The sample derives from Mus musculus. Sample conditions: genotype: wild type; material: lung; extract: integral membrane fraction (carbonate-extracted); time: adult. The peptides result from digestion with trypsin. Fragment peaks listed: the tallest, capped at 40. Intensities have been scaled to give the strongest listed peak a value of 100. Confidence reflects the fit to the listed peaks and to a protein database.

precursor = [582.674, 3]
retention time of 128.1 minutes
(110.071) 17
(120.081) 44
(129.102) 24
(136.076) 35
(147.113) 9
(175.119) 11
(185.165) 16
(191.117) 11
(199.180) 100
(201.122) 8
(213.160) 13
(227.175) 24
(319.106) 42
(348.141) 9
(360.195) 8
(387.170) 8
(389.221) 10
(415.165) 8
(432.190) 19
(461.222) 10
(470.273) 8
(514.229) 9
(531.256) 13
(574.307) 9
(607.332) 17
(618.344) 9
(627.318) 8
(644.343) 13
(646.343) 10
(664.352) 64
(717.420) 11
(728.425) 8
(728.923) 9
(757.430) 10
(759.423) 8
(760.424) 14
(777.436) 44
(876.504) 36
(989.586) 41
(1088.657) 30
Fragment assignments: 147.113 y1, 470.273 y4, 607.332 y5, 664.352 y6, 777.436 y7, 389.221 y7++, 876.504 y8, 989.586 y9, 1088.657 y10, 760.424 y14++, 227.175 b2, 757.430 b7, 129.102 y1-H2O, 728.425 y14-CH4SO++, 199.180 a2, 185.165 int. IV-CO, 213.160 int. IV, 319.106 int. GNM(ox), 348.141 int. GHH(ox), 360.195 int. M(ox)IV, 432.190 int. LGNM(ox), 461.222 int. LGHH(ox), 110.071 immonium H, 728.923 y14-CH4SO++ 13C
Candidates, best first:
- LLGNM(ox)IVIVLGHH(ox)LGK: 65%